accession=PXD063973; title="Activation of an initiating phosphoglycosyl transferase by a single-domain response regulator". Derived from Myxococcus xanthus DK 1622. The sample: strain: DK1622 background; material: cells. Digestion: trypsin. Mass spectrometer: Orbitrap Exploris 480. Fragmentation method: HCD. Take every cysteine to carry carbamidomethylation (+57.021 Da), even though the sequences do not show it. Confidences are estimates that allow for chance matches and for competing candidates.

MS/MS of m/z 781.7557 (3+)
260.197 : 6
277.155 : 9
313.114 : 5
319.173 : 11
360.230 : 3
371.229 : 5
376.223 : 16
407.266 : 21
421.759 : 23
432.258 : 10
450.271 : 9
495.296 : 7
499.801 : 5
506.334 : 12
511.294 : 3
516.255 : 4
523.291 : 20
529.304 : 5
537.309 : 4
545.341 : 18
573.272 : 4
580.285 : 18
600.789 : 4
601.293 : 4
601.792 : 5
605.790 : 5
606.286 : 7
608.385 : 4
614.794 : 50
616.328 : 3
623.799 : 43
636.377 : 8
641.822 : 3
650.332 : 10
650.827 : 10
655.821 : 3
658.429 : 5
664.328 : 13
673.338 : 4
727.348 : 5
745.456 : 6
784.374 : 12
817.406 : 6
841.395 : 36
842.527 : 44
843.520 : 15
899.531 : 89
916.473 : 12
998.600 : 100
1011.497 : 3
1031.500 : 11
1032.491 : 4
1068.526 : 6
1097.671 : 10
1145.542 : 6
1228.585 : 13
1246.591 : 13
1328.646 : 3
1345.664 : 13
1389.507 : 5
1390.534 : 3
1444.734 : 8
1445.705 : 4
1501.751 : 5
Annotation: y10 (998.600); y9 (899.531); b12-H2O(2+) (614.794); b12(2+) (623.799); y8(2+) (421.759); y5 (545.341); b12 (1246.591); b12-H2O (1228.585); b13 (1345.664); b13-H2O(2+) (664.328); b9 (916.473); y3 (319.173); b10 (1031.500); y11 (1097.671); y4 (432.258); y9(2+) (450.271); b14 (1444.734); y7 (745.456); b11 (1145.542); b8 (817.406); y6 (658.429); b15 (1501.751); b3 (371.229); b5 (529.304); y10(2+) (499.801); b11(2+) (573.272); b13(2+) (673.338); b10(2+) (516.255); b6 (616.328); b13-NH3 (1328.646); b5-H2O (511.294)
Possible peptides:
#1 KELSASSNVDNTVVGPSILISGR [almost certain]
PTMs: none | Chemical formula: C99H171N29O36 | Share of listed intensity explained: 61% | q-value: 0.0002 | Protein match: Bactofilin BacP (bacP, Q1D3H2) | Protein positions: 5-27 | Taxon: Myxococcus xanthus | Stretches of unproven order: K1-L3, S4-A5, S7-N8, S21-R23